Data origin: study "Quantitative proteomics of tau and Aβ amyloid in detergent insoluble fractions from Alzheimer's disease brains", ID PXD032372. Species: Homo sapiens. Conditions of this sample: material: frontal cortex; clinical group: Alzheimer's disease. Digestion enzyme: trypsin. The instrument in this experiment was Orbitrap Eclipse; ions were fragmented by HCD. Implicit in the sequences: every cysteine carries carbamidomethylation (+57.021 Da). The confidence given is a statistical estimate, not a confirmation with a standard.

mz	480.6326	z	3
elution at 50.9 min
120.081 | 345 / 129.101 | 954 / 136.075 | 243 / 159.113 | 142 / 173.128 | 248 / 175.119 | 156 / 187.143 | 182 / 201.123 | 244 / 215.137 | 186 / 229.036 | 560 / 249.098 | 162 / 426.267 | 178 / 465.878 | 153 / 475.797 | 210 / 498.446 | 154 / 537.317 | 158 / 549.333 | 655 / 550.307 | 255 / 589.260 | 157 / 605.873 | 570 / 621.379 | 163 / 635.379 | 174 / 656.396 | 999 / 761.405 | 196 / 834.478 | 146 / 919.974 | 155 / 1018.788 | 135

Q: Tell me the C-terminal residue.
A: Arginine (R).

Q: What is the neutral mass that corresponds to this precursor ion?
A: Take the m/z, subtract 1.00728, multiply what remains by 3, and you get 1438.876 Da.

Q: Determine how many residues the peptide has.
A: Number of residues: 13.

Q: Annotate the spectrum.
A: 175.119 (y1 +R) | 426.267 (y8²⁺) | 475.797 (y9²⁺ +V) | 549.333 (y10²⁺ +F) | 605.873 (y11²⁺ +I) | 656.396 (y12²⁺ +T) | 621.379 (y5-NH3) | 187.143 (int. TI-CO) | 215.137 (int. TI) | 120.081 (imm(F))

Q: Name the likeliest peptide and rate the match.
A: KTIFVGGVPRPLR (0.99)

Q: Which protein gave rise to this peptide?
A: Cytoplasmic polyadenylation element-binding protein 2 (CPEB2, Q7Z5Q1), residues 440 to 452 (other genes whose proteins hold it: 2).